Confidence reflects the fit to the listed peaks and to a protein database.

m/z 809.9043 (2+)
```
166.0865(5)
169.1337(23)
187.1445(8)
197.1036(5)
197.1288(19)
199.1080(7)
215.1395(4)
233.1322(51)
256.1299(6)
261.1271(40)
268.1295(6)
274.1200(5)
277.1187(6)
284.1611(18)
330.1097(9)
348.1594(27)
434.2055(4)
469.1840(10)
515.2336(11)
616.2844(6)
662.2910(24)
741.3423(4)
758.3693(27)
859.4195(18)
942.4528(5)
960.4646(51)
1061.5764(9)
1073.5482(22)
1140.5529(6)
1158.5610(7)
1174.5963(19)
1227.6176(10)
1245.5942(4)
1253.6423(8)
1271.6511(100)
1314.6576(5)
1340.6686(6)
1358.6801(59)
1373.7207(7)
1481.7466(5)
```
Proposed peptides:
  M(ox)ISPTLTTPRDEEL, 0.99
Theoretical neutral mass: 1617.7920 Da
Precursor mass error: +1.3 ppm
Explained intensity: 64%
Cleavages seen: 7 of 13
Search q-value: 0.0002
Protein: Large ribosomal subunit protein bL9m (mrpl-9, Q95X39)
Residues: 226-239
Precursor neutral mass: 1617.794 Da
Specificity: one end was not made by the enzyme
Order not shown by the fragments: M1-I2, P9-L14
Peak labels:
internal TL-CO: 187.1445
b2-CH4SO: 197.1288
internal PT: 199.1080
internal TL: 215.1395
a2: 233.1322
b2: 261.1271
b3-CH4SO: 284.1611
b3: 348.1594
y6-NH3: 741.3423
y6: 758.3693
y7: 859.4195
y8-H2O: 942.4528
y8: 960.4646
y9: 1073.5482
y10: 1174.5963
y11-H2O: 1253.6423
y11: 1271.6511

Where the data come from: The sample was taken from Caenorhabditis elegans. Sample details: strain: syp-4::ha(ie29); gfp::cosa-1(meIs8); genotype: HA-tagged SYP-4, GFP-tagged COSA-1; material: meiotic nuclei from germline; time: young adult (48 hours after L1); medium: peptone-enriched nematode growth medium with E. coli OP50; treatment: bait: anti-HA antibody (SYP-4::HA); extract: anti-HA immunoprecipitation, in-gel digestion. Peptides were generated by digestion with chymotrypsin.